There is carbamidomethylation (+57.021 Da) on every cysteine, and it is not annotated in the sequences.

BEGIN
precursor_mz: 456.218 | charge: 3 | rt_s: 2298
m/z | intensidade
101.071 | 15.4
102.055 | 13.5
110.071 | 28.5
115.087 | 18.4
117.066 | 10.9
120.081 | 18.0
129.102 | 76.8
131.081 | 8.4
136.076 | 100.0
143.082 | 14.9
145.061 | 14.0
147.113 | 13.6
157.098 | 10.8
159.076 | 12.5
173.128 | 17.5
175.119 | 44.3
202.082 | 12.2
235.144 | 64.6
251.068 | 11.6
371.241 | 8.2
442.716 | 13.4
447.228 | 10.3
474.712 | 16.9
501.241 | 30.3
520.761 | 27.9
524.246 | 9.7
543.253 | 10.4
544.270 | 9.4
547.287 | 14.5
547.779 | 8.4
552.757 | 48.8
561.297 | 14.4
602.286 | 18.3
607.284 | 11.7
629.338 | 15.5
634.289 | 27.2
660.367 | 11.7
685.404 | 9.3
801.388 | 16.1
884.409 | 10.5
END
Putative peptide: VYGVM[+15.9949]GDKPNDR - secure
PTMs: oxidation on M5
Calculated monoisotopic mass: 1365.6347 Da
Bonds covered: 8 of 11
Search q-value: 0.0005
Neutral mass: 1365.632 Da
Stretches of unproven order: G6-D7, P9-D11
Ions assigned:
129.102  internal-GV-CO
136.076  imm Y
157.098  internal-GV
175.119  y1
235.144  a2
442.716  y8-CH4SO++
474.712  y8++
501.241  y4
520.761  y10-CH4SO++
524.246  y9++
552.757  y10++
602.286  y11-CH4SO++
629.338  y5
634.289  y11++
801.388  y7

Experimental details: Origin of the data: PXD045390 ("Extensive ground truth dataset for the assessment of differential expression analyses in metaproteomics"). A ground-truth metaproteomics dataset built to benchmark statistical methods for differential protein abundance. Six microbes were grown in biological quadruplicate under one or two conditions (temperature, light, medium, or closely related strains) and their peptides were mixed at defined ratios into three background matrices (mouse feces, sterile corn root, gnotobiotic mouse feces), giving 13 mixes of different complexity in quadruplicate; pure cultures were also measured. Peptides were produced with trypsin as the protease. Instrument used: Orbitrap Exploris 480. Fragmentation used: HCD.